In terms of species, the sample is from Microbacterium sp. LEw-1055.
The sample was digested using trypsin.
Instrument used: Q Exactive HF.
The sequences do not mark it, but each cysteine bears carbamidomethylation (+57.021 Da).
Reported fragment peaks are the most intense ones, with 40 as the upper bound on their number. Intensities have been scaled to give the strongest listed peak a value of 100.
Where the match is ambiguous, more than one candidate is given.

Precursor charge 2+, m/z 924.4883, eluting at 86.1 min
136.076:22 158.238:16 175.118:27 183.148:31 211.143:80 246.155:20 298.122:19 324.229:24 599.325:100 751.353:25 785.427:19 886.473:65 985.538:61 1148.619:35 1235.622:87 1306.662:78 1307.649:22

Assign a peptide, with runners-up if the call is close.
MSPLLASYVTSVPAQQR (99%)

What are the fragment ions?
Imm-Y = 136.076; y1 = 175.118; internal PL-CO = 183.148; internal PL = 211.143; b3-H2O = 298.122; internal PLL = 324.229; y5 = 599.325; y7 = 785.427; y8 = 886.473; y9 = 985.538; y10 = 1148.619; y11 = 1235.622; y12 = 1306.662